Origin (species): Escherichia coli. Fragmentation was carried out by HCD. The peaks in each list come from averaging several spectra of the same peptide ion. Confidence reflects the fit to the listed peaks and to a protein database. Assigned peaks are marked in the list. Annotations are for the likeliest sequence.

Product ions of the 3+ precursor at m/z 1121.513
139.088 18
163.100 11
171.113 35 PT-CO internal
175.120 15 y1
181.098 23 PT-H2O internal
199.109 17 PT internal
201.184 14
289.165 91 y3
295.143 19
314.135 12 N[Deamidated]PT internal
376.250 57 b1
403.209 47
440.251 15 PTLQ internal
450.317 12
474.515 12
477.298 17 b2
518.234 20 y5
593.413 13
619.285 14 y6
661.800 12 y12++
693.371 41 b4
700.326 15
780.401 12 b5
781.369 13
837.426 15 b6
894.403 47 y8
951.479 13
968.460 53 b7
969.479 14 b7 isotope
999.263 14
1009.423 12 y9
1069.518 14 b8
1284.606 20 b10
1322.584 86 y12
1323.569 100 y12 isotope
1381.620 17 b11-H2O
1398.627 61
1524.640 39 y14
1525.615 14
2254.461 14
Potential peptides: {"[iTRAQ8plex]-ATTDSGMTTNN[Deamidated]PTLQTTPTDDQFTNN[Deamidated]GGR": "55%", "[iTRAQ8plex]-ATTDSGMTTNN[Deamidated]PTLQTTPTDDQFTN[Deamidated]NGGR": "35%", "[iTRAQ8plex]-ATTDSGMTTN[Deamidated]NPTLQTTPTDDQFTNN[Deamidated]GGR": "5%"}
The peaks do not settle the modification site.
Source protein: Penicillin-binding protein activator LpoA (lpoA, P45464)
Protein positions: 506-534
Taxon: Escherichia coli